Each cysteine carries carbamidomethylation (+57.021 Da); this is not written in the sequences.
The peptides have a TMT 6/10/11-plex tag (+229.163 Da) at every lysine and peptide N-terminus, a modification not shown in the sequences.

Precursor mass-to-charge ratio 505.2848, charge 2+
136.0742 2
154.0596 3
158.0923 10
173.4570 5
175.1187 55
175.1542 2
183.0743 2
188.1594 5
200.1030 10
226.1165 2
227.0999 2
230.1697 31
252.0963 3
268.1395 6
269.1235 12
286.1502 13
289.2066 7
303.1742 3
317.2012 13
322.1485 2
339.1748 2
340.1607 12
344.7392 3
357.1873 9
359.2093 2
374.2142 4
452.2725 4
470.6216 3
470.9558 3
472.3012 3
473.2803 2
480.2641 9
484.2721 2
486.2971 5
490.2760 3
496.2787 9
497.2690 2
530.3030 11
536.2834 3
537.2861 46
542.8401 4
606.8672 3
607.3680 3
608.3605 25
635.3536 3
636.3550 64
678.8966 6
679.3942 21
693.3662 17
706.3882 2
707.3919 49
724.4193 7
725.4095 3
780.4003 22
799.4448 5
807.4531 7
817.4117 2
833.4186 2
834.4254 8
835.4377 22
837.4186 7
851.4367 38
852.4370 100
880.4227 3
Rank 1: SYGVAQR, confident
Explained intensity: 55%
Bonds covered: 6 of 6
Order not fixed by the main ion series: none
Matched peaks: b4 (636.3550); y1 (175.1187); b5 (707.3919); b3 (537.2861); intact tag (230.1697); a4 (608.3605); a5 (679.3942); y6 (693.3662); b1 (317.2012); y2-NH3 (286.1502); y5 (530.3030); internal-AQ (200.1030); y1-NH3 (158.0923); b2 (480.2641); y3-NH3 (357.1873); parent-H2O²⁺ (496.2787); a1 (289.2066); y3 (374.2142); a2 (452.2725); y2 (303.1742); y4 (473.2803); imm Y (136.0742)

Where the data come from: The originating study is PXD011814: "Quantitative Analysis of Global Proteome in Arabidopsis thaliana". Source organism: Arabidopsis thaliana. The sample: material: seedling. Protease used: trypsin. Acquisition details: instrument Q Exactive, fragmentation HCD.